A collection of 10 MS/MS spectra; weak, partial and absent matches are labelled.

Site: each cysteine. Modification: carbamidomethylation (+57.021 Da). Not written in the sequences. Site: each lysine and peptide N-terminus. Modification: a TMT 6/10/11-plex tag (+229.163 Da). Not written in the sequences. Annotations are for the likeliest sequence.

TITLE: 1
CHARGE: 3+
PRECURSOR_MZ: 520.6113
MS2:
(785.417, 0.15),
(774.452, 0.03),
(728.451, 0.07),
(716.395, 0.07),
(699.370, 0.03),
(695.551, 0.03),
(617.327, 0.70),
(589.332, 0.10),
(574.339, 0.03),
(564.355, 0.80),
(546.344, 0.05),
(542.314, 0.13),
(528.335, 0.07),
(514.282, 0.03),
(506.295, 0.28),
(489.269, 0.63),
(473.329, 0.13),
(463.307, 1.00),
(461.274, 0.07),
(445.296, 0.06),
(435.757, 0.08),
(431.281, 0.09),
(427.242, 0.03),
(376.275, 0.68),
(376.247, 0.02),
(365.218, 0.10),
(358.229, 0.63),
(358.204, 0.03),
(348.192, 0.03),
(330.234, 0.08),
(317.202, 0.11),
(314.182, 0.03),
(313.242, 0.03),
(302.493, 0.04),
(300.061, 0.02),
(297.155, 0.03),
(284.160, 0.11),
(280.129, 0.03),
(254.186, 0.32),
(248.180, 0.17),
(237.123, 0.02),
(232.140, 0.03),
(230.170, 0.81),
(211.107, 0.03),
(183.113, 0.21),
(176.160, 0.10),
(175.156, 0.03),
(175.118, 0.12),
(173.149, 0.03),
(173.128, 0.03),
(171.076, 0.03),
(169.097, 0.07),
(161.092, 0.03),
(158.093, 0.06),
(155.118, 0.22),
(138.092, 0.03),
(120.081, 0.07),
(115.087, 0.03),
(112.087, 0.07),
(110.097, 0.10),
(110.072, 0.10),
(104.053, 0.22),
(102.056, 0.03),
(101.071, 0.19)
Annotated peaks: y1+ at 376.275; y2+ at 463.307; y3+ at 564.355; b1+ at 358.229; b2+ at 489.269; b3+ at 617.327; b4+ at 716.395; y2-H2O+ at 445.296; y3-H2O+ at 546.344; b4-NH3+ at 699.370; b5-H3PO4+ at 785.417; a1+ at 330.234; a2+ at 461.274; a3+ at 589.332; Imm-Q at 101.071; Imm-M at 104.053; cleaved tag at 230.170
Possible sequences:
#1 QMQVS[+79.9663]LTSK (0.99)
Theoretical neutral mass: 1558.8196 Da
Protein match: Proteinase-activated receptor 2 (F2RL1, P55085)

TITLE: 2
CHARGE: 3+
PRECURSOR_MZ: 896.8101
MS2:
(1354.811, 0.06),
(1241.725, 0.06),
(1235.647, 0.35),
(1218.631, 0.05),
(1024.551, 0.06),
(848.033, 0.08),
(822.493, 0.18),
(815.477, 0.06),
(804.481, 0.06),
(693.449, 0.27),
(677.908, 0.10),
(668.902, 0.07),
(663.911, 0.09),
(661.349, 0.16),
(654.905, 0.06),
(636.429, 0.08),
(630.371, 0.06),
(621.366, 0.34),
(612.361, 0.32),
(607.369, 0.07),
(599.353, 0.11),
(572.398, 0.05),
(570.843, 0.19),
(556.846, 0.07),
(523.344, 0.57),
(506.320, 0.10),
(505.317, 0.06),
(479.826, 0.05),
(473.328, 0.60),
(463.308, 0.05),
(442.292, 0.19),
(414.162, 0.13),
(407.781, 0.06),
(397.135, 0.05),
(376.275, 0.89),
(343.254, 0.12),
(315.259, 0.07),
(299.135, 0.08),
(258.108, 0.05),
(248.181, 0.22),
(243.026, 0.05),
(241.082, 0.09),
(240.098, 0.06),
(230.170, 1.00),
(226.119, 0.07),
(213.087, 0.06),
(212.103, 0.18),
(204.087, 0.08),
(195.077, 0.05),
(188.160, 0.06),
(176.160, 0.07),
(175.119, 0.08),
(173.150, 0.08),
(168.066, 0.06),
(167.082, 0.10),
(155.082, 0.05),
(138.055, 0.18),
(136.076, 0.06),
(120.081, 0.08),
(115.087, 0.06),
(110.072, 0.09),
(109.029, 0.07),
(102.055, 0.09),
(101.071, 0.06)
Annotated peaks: -
Possible sequences: no confident match

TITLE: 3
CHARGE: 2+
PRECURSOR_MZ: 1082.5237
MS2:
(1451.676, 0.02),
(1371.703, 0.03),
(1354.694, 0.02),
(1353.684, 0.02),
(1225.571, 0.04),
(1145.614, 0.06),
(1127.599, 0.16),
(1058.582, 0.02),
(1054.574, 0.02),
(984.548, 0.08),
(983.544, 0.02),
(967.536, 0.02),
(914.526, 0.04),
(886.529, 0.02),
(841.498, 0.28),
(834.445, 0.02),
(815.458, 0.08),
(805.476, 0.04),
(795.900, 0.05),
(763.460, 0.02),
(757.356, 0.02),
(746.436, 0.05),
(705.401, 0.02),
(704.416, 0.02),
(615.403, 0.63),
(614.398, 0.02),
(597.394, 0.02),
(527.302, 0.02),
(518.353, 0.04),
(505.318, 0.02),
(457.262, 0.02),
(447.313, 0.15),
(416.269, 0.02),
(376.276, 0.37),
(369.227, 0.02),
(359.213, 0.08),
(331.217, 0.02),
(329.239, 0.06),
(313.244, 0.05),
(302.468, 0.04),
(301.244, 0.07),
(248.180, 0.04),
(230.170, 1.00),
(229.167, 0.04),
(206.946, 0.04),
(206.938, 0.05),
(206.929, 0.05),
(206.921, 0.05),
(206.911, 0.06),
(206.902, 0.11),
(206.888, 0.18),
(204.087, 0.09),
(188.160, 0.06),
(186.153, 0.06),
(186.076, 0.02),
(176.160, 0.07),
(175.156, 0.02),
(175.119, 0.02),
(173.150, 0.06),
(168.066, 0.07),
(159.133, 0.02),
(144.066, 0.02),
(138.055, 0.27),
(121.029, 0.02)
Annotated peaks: y1+ at 376.276; y2+ at 447.313; y3+ at 518.353; y4+ at 615.403; y6+ at 841.498; b1+ at 329.239; b2+ at 416.269; b5+ at 746.436; y4-H2O+ at 597.394; y8-H3PO4+ at 967.536; y9-H3PO4+ at 1054.574; b6-H3PO4+ at 815.458; b7-H3PO4+ at 914.526; b9-H3PO4+ at 1058.582; b10-H3PO4+ at 1225.571; b12-H3PO4+ at 1451.676; a1+ at 301.244; cleaved tag at 230.170
Possible sequences:
#1 VSSSRS[+79.9663]VSGS[+79.9663]PEPAAK (0.80)
#2 VSS[+79.9663]SRSVSGS[+79.9663]PEPAAK (0.05)
#3 VSSS[+79.9663]RSVSGS[+79.9663]PEPAAK (0.05)
The fragments leave the site open.
Protein match: Serine/arginine repetitive matrix protein 1 (SRRM1, Q8IYB3)

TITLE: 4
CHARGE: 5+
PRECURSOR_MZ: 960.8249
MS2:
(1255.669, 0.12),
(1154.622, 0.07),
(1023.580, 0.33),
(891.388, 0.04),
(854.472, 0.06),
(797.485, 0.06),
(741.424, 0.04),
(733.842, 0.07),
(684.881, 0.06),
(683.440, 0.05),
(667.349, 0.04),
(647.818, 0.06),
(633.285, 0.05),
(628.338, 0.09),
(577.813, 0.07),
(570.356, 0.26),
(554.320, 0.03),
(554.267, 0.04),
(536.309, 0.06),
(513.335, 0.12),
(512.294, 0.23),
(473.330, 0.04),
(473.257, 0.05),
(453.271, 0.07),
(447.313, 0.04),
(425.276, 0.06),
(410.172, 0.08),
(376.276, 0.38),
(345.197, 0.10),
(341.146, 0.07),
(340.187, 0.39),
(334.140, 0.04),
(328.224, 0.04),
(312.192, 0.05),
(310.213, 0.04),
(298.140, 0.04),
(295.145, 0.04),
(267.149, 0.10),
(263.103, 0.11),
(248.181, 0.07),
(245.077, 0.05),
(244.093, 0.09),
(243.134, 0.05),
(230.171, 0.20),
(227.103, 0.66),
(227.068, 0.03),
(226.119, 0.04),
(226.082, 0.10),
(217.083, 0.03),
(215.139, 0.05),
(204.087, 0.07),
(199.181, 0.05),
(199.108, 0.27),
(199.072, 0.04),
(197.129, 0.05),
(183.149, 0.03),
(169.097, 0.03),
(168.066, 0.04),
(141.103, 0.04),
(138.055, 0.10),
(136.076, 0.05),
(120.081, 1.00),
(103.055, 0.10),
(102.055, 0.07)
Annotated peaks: -
Possible sequences: none found

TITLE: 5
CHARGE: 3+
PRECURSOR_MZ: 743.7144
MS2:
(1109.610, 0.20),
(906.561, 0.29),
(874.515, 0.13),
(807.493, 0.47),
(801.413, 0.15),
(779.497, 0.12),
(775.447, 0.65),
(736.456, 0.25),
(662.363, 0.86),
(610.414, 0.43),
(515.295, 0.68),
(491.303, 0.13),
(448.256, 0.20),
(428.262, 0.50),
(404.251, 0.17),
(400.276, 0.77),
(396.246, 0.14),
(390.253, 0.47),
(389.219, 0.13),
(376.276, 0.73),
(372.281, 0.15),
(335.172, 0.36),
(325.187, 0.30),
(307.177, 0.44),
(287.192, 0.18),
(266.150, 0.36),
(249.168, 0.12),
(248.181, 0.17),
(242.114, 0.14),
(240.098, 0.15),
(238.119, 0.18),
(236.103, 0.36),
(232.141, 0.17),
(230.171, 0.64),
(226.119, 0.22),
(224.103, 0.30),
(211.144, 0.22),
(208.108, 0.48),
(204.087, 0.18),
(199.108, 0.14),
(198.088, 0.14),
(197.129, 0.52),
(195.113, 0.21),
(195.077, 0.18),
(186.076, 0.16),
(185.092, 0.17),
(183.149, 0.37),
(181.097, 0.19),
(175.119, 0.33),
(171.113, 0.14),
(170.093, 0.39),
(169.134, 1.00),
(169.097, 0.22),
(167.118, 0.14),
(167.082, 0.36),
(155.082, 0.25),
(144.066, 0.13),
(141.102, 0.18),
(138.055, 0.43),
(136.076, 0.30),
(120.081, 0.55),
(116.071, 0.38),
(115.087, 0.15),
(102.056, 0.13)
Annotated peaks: y1+ at 175.119; y2+ at 232.141; y4+ at 428.262; y5+ at 515.295; y6+ at 662.363; y7+ at 775.447; y8+ at 874.515; b1+ at 287.192; b2+ at 400.276; b4+ at 610.414; b6-H3PO4+ at 736.456; b7-H3PO4+ at 807.493; b8-H3PO4+ at 906.561; a2+ at 372.281; Imm-F at 120.081; cleaved tag at 230.171
Possible sequences:
#1 GLPLGS[+79.9663]AVSS[+79.9663]PVLFSPVGR (0.80)
#2 GLPLGS[+79.9663]AVS[+79.9663]SPVLFSPVGR (0.20)
The fragments leave the site open.
Protein match: Nuclear pore complex protein Nup133 (NUP133, Q8WUM0)

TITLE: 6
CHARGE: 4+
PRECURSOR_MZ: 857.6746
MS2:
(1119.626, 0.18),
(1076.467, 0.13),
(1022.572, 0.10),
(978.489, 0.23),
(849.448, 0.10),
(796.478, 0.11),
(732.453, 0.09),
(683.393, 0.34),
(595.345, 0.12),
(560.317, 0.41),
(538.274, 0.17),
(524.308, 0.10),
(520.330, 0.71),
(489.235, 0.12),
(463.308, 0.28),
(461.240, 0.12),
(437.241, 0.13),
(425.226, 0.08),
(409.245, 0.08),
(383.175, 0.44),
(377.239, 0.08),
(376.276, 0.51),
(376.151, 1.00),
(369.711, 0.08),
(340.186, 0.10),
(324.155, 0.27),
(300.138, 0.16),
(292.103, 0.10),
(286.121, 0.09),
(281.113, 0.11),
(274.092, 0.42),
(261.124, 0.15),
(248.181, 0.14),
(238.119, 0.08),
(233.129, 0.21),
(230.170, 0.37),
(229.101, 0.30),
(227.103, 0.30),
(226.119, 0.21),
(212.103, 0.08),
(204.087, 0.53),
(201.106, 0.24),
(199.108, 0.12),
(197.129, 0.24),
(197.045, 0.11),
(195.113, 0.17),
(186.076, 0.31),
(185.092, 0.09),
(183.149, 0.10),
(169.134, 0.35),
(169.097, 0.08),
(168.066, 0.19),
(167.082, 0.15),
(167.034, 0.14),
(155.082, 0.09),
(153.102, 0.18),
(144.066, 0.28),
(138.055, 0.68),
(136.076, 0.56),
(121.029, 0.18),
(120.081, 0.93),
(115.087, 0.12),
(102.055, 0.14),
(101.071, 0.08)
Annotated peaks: -
Possible sequences: unknown

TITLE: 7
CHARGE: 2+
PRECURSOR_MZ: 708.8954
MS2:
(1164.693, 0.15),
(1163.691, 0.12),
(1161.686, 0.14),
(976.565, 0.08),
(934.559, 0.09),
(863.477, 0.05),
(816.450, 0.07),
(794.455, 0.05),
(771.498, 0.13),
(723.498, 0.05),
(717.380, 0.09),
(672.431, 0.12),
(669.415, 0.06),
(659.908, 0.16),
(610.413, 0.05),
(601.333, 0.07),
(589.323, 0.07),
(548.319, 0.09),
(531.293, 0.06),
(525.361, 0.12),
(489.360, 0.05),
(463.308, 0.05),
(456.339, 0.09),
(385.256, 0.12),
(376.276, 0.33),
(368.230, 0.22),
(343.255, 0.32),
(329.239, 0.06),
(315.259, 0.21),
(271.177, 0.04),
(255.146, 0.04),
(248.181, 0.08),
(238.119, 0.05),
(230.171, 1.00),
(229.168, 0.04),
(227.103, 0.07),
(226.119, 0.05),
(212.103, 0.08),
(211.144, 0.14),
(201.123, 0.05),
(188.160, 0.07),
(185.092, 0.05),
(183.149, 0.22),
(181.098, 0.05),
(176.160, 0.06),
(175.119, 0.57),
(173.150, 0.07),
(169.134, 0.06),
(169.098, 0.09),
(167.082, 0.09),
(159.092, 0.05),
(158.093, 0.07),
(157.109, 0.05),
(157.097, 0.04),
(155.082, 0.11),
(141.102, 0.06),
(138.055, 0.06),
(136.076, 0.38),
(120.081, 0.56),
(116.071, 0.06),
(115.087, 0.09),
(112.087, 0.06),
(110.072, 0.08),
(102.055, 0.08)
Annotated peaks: y1+ at 175.119; y3+ at 385.256; y4+ at 548.319; y6+ at 794.455; b1+ at 343.255; b2+ at 456.339; y1-H2O+ at 157.109; y1-NH3+ at 158.093; y2-NH3+ at 271.177; y3-NH3+ at 368.230; y4-NH3+ at 531.293; y7-H3PO4+ at 863.477; y8-H3PO4+ at 976.565; b3-H3PO4+ at 525.361; b4-H3PO4+ at 672.431; b5-H3PO4+ at 771.498; b6-H3PO4+ at 934.559; a1+ at 315.259; p-H3PO4++ at 659.908; int. PI-CO at 183.149; int. PI at 211.144; Imm-R-NH3 at 112.087; Imm-F at 120.081; Imm-Y at 136.076; cleaved tag at 230.171
Possible sequences:
#1 ILS[+79.9663]FVYPIR (0.99)
Theoretical neutral mass: 1415.7781 Da
Protein match: Long-chain fatty acid transport protein 4 (SLC27A4, Q6P1M0)

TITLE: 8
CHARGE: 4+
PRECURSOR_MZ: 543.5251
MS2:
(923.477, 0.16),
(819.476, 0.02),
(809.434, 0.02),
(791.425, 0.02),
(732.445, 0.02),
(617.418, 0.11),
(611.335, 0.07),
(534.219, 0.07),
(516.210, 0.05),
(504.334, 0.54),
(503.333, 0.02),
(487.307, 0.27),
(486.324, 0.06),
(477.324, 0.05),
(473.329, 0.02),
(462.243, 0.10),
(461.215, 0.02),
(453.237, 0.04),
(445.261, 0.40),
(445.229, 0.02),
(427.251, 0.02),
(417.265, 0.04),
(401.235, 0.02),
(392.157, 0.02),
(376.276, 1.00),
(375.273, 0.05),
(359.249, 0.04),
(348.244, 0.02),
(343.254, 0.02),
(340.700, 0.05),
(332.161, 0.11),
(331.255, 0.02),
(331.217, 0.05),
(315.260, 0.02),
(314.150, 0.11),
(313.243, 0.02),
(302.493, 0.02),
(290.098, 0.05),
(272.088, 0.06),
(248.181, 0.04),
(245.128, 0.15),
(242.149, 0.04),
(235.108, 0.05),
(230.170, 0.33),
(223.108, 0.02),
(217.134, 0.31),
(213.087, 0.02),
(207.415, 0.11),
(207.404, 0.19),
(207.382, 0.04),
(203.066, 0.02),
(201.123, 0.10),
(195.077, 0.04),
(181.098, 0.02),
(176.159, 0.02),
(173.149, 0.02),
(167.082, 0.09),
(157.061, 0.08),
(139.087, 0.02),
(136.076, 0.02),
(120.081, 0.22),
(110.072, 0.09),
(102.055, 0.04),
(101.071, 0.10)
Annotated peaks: y1+ at 376.276; y2+ at 504.334; y3+ at 617.418; y4+ at 732.445; y5+ at 819.476; b1+ at 331.217; b2+ at 445.261; y1-NH3+ at 359.249; y2-H2O+ at 486.324; y2-NH3+ at 487.307; y5-H2O++ at 401.235; b2-H2O+ at 427.251; b4-H3PO4+ at 611.335; b6-H3PO4+ at 809.434; b7-H3PO4+ at 923.477; a2+ at 417.265; int. SD at 203.066; int. PF-CO at 217.134; int. FS at 235.108; int. LQ at 242.149; int. PF at 245.128; int. SSD-H2O at 272.088; int. SSD at 290.098; int. PFS-H2O at 314.150; int. PFS at 332.161; int. PFSSD at 534.219; Imm-Q at 101.071; Imm-F at 120.081; cleaved tag at 230.170
Possible sequences:
#1 TNPS[+79.9663]PTNPFSSDLQK (0.90)
#2 TNPSPT[+79.9663]NPFSSDLQK (0.10)
The fragments leave the site open.
Theoretical neutral mass: 2170.0713 Da
Protein match: Protein numb homolog (NUMB, P49757)

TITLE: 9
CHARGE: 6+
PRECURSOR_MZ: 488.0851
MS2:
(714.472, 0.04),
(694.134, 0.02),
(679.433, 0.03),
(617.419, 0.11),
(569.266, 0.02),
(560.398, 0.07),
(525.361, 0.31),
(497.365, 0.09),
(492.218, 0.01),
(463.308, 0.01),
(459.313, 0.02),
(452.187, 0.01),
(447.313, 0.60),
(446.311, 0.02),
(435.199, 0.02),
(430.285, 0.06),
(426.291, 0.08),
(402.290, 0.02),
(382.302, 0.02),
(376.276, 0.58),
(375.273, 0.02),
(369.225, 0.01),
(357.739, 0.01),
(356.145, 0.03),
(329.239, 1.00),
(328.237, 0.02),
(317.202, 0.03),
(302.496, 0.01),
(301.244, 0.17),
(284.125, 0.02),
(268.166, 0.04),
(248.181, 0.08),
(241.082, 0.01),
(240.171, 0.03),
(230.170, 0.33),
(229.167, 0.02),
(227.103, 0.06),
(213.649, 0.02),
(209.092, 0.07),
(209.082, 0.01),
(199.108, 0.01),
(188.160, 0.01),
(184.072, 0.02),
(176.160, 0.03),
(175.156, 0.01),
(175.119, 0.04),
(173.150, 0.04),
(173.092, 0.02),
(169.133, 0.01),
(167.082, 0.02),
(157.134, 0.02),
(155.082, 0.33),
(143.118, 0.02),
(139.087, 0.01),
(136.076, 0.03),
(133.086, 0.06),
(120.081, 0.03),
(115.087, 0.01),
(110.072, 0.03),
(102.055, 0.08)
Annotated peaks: -
Possible sequences: no confident match

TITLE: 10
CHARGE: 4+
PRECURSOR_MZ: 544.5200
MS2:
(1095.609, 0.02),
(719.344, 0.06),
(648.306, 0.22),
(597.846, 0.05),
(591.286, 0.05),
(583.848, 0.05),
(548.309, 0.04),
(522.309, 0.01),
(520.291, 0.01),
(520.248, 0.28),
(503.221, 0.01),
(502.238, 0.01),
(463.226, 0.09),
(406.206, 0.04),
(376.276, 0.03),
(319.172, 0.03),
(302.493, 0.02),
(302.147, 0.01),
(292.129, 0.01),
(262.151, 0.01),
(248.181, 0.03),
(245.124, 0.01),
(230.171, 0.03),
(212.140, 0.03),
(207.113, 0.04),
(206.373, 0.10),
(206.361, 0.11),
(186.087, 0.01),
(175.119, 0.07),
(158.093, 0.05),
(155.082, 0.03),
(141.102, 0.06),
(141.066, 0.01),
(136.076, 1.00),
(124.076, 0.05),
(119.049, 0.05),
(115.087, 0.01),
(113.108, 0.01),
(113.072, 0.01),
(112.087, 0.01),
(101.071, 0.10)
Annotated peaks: -
Possible sequences: unidentified

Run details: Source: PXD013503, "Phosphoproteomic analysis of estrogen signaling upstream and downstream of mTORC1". The sample material stems from Homo sapiens. Acquisition was done on Q Exactive.